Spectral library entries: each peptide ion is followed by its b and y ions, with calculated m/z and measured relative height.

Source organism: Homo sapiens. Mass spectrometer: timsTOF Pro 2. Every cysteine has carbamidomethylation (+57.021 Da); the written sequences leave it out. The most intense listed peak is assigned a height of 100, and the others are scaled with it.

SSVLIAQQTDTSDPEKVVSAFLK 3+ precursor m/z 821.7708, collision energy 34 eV
260.197 31 y2
274.140 35 b3
387.224 65 b4
407.265 21 y3
500.308 36 b5
559.334 28 y10^2
565.334 29 y5
571.345 22 b6
616.848 15 y11^2
664.403 6 y6
699.404 15 b7
763.471 26 y7
768.401 26 y14^2
818.925 20 y15^2
827.462 12 b8
850.921 13 b16^2
882.954 19 y16^2
946.984 41 y17^2
982.502 100 y18^2
993.505 12 b19^2
1020.609 36 y9
1039.044 63 y19^2
1043.537 24 b10
1095.586 33 y20^2
1117.662 26 y10
1145.120 27 y21^2
1346.643 21 b13
1420.768 15 y13

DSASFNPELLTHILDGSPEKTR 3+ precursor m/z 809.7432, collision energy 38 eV
274.103 85 b3
361.135 59 b4
404.262 78 y3
508.204 31 b5
622.247 33 b6
626.836 59 y11^2
630.357 26 y5
677.360 13 y12^2
717.389 33 y6
719.299 13 b7
733.902 55 y13^2
774.410 19 y7
790.444 47 y14^2
903.491 100 y16^2
960.513 60 y17^2
961.426 15 b9
1002.521 33 y9
1034.047 14 y18^2
1077.563 68 y19^2
1113.082 47 y20^2
1252.664 65 y11
1579.880 13 y14

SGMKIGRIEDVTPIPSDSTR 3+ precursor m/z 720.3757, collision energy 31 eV
331.659 31 y6^2
363.199 22 y3
422.247 6 b8^2
436.727 27 y8^2
478.226 17 y4
487.251 63 y9^2
517.280 36 b5
544.282 100 b10^2
593.816 34 b11^2
644.340 95 b12^2
662.310 69 y6
692.866 33 b13^2
715.362 32 y13^2
730.403 23 b7
749.408 45 b14^2
775.394 16 y7
821.923 7 y15^2
843.487 25 b8
872.447 54 y8
878.465 8 y16^2
898.964 22 b17^2
972.530 16 b9
973.495 6 y9
1072.563 24 y10
1087.556 18 b10
1186.625 7 b11
1287.673 25 b12
1497.809 21 b14